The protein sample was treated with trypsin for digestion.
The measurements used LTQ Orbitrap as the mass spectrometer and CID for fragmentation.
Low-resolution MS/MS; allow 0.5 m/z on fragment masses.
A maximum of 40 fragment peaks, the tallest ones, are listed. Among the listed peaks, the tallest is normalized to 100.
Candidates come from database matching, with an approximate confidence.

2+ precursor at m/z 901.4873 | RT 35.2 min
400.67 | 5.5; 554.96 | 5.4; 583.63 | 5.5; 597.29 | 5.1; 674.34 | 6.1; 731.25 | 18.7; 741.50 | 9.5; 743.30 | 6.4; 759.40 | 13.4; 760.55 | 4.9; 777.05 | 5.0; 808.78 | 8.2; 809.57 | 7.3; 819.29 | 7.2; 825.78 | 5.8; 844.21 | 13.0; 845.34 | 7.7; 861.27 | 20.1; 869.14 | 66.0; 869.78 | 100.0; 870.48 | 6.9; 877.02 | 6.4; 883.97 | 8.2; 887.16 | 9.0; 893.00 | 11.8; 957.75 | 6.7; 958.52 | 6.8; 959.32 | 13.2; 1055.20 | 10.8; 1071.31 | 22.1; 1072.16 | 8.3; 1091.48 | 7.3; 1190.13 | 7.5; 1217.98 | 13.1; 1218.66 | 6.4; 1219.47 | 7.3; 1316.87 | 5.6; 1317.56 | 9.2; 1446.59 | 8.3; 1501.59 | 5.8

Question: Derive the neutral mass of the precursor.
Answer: Result 1800.960 Da; calc: (m/z − 1.00728) × 2.

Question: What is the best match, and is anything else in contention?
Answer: ANVAEVM[Oxidation]NIIGNVEGKK (confident, 99%)

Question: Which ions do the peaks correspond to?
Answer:
y6: 674.34
y7 or b7: 731.25
y14++: 759.40
y15++: 808.78
y8: 844.21
b9: 958.52
b10 or y10: 1071.31
y11: 1218.66
y12: 1317.56
y13: 1446.59

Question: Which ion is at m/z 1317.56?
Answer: It is y12 at m/z 1317.56: the last 12 residues (VMNIIGNVEGKK), charge 1+.

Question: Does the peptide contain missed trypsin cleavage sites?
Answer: 1, namely after K16.

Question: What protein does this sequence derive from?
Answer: Ribose-phosphate pyrophosphokinase (prs, A0A2T5IPA8), residues 205 to 221.